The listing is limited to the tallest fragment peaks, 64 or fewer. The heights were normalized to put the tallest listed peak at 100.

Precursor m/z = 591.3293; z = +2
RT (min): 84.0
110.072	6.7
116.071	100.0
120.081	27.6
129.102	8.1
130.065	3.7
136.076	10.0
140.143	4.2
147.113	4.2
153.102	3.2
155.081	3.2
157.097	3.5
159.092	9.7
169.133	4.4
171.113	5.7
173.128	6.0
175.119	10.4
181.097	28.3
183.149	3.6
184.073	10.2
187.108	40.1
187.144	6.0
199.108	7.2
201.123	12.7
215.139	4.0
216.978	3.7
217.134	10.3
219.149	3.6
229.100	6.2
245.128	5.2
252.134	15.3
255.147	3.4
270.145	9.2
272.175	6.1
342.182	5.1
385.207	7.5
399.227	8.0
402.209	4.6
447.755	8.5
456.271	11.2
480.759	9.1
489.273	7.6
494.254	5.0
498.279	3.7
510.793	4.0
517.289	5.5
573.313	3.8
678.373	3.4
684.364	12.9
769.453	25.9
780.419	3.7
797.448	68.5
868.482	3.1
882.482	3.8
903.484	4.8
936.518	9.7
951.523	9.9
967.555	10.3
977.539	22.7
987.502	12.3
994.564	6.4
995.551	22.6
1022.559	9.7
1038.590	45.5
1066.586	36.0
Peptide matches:
#1 WLRPMLPTAP | near certain, 99%
Mods: none
Elemental formula: C56H88N14O12S
Calculated monoisotopic mass: 1180.6427 Da
Precursor error: +1.2 ppm
Explained intensity: 66%
Bond coverage: 7 of 9
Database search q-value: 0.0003
Source protein: Xpg i-region protein (A0A0F7SG56)
Residues: 801-810
Fragment annotation: 116.071 [y1]; 159.092 [immonium W]; 171.113 [internal PT-CO]; 181.097 [internal PT-H2O]; 187.108 [y2]; 199.108 [internal PT]; 229.100 [internal PM]; 270.145 [y3-H2O]; 272.175 [a2]; 342.182 [internal PML]; 385.207 [y4]; 399.227 [b6^2]; 447.755 [b7^2]; 456.271 [b3]; 489.273 [b8-H2O^2]; 498.279 [b8^2]; 684.364 [b5]; 769.453 [a6]; 780.419 [b6-NH3]; 797.448 [b6]; 882.482 [y8]; 967.555 [a8]; 977.539 [b8-H2O]; 995.551 [b8]; 1038.590 [a9]; 1066.586 [b9]

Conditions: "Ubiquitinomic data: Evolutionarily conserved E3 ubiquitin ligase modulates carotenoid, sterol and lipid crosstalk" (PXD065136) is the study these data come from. Organism(s): Phaffia rhodozyma. Sample conditions: strain: CBS 6938; material: cells; time: 12 h culture; extract: K-ε-GG ubiquitin remnant peptide enrichment. Proteins were proteolysed with trypsin. These are HCD spectra acquired on Q Exactive HF-X.